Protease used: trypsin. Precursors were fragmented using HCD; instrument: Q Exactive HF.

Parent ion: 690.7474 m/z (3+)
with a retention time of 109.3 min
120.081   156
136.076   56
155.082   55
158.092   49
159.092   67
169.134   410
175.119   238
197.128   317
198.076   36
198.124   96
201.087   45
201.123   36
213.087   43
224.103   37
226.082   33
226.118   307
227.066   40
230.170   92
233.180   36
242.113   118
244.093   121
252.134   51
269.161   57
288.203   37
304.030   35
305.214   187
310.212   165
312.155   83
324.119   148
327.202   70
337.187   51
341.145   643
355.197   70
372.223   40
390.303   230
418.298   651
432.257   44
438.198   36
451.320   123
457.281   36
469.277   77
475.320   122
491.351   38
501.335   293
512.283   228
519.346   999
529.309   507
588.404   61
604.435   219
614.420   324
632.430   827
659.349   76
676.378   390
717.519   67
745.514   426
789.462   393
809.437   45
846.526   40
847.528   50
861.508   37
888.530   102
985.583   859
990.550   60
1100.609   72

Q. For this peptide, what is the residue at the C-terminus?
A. R (arginine).

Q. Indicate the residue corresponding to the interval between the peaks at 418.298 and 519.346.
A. The spacing of 101.048 matches threonine (T), whose residue mass is 101.048.

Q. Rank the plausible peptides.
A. [TMTpro]-ITIIPQDPVLFPGSLR, 99%

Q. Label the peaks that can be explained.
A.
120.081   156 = immonium F
136.076   56 = unknown
155.082   55 = internal PG
158.092   49 = y1-NH3
159.092   67 = unknown
169.134   410 = internal PV-CO
175.119   238 = y1
197.128   317 = internal PV
198.076   36 = unknown
198.124   96 = internal PQ-CO
201.087   45 = unknown
201.123   36 = internal SL
213.087   43 = internal DP
224.103   37 = internal PGS-H2O
226.082   33 = unknown
226.118   307 = internal PQ
227.066   40 = unknown
230.170   92 = unknown
233.180   36 = unknown
242.113   118 = internal PGS
244.093   121 = internal QD
252.134   51 = unknown
269.161   57 = unknown
288.203   37 = y2
304.030   35 = unknown
305.214   187 = tag ion
310.212   165 = internal PVL
312.155   83 = internal DPV
324.119   148 = unknown
327.202   70 = unknown
337.187   51 = unknown
341.145   643 = internal PQD
355.197   70 = internal PGSL
372.223   40 = unknown
390.303   230 = a1
418.298   651 = b1
432.257   44 = y4
438.198   36 = internal PQDP
451.320   123 = unknown
457.281   36 = internal PVLF
469.277   77 = unknown
475.320   122 = unknown
491.351   38 = a2
501.335   293 = b2-H2O
512.283   228 = y5-NH3
519.346   999 = b2
529.309   507 = y5
588.404   61 = unknown
604.435   219 = a3
614.420   324 = b3-H2O
632.430   827 = b3
659.349   76 = y6-NH3
676.378   390 = y6
717.519   67 = a4
745.514   426 = b4
789.462   393 = y7
809.437   45 = unknown
846.526   40 = unknown
847.528   50 = unknown
861.508   37 = unknown
888.530   102 = y8
985.583   859 = y9
990.550   60 = unknown
1100.609   72 = y10

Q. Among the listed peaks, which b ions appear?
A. b1, b2, b3 and b4.

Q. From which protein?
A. ATP-binding cassette sub-family C member 6 (Abcc6, O88269), residues 1341 to 1356.

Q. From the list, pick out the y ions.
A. y1, y2, y4, y5, y6, y7, y8, y9 and y10.

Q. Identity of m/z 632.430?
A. Peak m/z 632.430 -> b3: the first 3 residues (ITI), charge 1+.